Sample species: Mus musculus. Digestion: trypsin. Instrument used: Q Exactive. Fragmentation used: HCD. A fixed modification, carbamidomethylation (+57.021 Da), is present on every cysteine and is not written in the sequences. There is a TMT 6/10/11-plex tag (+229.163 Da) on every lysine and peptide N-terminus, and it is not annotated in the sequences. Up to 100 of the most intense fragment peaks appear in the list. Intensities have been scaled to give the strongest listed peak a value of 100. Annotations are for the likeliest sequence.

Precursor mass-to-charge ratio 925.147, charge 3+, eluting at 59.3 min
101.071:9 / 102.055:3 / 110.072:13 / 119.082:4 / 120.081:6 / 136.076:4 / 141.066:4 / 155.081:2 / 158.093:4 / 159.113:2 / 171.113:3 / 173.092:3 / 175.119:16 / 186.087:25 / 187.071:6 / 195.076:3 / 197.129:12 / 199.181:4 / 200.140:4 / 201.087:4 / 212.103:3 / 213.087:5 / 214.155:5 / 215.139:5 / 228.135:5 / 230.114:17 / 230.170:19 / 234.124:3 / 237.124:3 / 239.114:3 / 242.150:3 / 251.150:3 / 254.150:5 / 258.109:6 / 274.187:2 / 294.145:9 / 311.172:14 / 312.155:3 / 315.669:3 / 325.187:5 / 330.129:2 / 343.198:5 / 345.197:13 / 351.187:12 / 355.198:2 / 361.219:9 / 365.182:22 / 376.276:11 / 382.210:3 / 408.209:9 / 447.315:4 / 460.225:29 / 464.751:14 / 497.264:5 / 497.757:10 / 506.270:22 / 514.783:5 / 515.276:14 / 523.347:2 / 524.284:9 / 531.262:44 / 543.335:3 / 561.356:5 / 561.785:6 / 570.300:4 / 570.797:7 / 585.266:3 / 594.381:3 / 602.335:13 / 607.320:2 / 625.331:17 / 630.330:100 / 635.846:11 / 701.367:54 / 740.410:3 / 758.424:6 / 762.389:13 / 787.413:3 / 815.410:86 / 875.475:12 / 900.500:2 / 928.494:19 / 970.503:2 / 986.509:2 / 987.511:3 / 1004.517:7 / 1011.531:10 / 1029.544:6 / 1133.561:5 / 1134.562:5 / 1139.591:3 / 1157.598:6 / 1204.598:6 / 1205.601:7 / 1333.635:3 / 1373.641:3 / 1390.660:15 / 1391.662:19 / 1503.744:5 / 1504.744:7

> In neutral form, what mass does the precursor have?
By the relation M = (m/z − 1.00728) × 3, M is 2772.419 Da.

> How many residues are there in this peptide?
Length: 23 residues.

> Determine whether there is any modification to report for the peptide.
No.

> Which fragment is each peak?
175.12 (y1+ +R), 274.19 (y2+ +V), 361.22 (y3+ +S), 524.28 (y4+ +Y), 625.33 (y5+ +T), 762.39 (y6+ +H), 875.48 (y7+ +L), 1004.52 (y8+ +E), 1133.56 (y9+ +E), 1204.60 (y10+ +A), 1333.64 (y11+ +E), 1390.66 (y12+ +G), 1503.74 (y13+ +I), 345.20 (b1+ +D), 460.23 (b2+ +D), 531.26 (b3+ +A), 630.33 (b4+ +V), 701.37 (b5+ +A), 815.41 (b6+ +N), 928.49 (b7+ +L), 1029.54 (b8+ +T), 1157.60 (b9+ +Q), 158.09 (y1-NH3+), 506.27 (y4-H2O+), 607.32 (y5-H2O+), 986.51 (y8-H2O+), 1373.64 (y12-NH3+), 1011.53 (b8-H2O+), 1139.59 (b9-H2O+), 602.34 (a4+), 787.41 (a6+), 900.50 (a7+), 171.11 (internal AV), 173.09 (internal EA-CO), 186.09 (internal AN), 187.07 (internal DA), 197.13 (internal LT-H2O), 200.14 (internal NL-CO), 201.09 (internal EA), 212.10 (internal TQ-H2O), 214.16 (internal QL-CO), 215.14 (internal LT), 228.14 (internal NL), 230.11 (internal TQ), 239.11 (internal HT), 242.15 (internal QL), 251.15 (internal LH), 258.11 (internal GEA), 325.19 (internal LTQ-H2O), 330.13 (internal EAE), 343.20 (internal LTQ), 101.07 (Q immonium), 102.06 (E immonium), 110.07 (H immonium), 136.08 (Y immonium), 230.17 (intact tag), 987.51 (y8-H2O+ iso1), 1134.56 (y9+ iso1), 1205.60 (y10+ iso1), 1391.66 (y12+ iso1), 1504.74 (y13+ iso1)

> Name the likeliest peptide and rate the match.
DDAVANLTQLIGEAEELHTYSVR, probability 99%

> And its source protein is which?
AP-1 complex subunit gamma-like 2 (Ap1g2, O88512), residues 436 to 458.

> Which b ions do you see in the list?
b1, b2, b3, b4, b5, b6, b7, b8 and b9.